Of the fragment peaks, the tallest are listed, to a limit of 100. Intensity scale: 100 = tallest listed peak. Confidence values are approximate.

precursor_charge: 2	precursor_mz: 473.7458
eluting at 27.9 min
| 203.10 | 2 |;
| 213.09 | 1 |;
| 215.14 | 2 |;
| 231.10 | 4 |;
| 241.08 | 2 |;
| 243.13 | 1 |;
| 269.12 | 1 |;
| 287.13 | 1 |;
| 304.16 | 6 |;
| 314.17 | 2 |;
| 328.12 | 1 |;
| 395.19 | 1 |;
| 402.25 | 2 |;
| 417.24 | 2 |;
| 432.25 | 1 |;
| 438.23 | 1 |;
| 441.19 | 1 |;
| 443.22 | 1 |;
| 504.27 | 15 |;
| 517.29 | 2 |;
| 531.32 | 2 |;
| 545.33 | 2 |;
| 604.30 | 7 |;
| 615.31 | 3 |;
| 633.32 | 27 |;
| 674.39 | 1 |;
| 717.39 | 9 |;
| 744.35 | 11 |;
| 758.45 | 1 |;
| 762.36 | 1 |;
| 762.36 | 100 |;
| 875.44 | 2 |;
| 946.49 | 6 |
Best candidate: AIEESIER [99%]
Chemical formula: C39H67N11O16 | Monoisotopic mass: 945.4767 Da | Error: +0.3 ppm | Explained intensity: 80% | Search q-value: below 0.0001 | Measured neutral mass: 945.477 Da
What each peak is: 243.13 = int. IE, 287.13 = y2-NH3, 304.16 = y2, 314.17 = b3, 417.24 = y3, 438.23 = y7++, 504.27 = y4, 615.31 = y5-H2O, 633.32 = y5, 744.35 = y6-H2O, 762.36 = y6, 875.44 = y7, 946.49 = prec

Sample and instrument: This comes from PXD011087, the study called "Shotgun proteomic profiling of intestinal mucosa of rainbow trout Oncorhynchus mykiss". Material from Oncorhynchus mykiss was analysed. Recorded for this sample: material: posterior intestinal mucosa; treatment: Yersinia ruckeri biotype 1 (CSF007-82) bath exposure; time: 3 days post exposure; extract: FASP tryptic digest. Peptides were produced with trypsin as the protease. The mass spectrometer used for acquisition was TripleTOF 5600.